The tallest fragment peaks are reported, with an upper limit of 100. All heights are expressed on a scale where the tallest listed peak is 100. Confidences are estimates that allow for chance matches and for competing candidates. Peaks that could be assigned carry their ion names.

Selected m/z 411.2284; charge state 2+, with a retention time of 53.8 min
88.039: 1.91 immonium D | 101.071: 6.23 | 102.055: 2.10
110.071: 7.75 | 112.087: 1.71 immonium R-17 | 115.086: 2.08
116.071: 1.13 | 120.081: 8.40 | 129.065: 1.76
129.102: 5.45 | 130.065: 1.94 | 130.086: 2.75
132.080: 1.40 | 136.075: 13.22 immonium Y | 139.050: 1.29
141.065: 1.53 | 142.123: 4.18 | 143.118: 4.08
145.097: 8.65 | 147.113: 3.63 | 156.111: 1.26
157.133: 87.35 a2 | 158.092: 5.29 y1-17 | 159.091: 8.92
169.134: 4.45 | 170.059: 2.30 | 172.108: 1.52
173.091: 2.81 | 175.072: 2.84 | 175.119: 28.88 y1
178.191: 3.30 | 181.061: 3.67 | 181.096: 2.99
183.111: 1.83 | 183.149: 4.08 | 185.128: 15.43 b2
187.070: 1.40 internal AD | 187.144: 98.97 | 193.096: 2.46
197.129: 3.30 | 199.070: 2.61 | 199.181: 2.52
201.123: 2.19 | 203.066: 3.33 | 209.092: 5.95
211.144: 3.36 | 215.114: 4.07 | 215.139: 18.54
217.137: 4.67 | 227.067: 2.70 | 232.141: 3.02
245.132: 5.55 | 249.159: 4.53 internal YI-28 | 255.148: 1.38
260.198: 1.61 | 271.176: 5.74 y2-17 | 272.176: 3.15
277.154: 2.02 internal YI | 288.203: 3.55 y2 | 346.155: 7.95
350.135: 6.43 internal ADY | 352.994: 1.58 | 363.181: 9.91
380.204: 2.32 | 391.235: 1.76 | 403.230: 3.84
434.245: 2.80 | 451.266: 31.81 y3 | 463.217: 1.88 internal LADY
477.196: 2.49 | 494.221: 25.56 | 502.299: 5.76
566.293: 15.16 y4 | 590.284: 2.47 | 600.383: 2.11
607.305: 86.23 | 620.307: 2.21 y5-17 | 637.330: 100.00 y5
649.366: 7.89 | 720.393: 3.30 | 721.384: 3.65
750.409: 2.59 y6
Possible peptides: {"ALADYIR": 0.70, "AIADYLR": 0.30}
The sequence fits with Ile and with Leu.
Observed mass: 820.442 Da
Probably co-isolated: TILMMGR, 2+, precursor 411.22. Ions: 215.14: b2 | 232.14: y2 | 363.18: y3 | 494.22: y4 | 607.31: y5 | 720.39: y6

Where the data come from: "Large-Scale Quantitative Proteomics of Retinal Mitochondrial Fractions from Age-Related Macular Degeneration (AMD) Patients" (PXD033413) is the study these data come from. The sample was taken from Homo sapiens. Digestion of the proteins employed trypsin. The mass spectrometer used for acquisition was Orbitrap Fusion Lumos.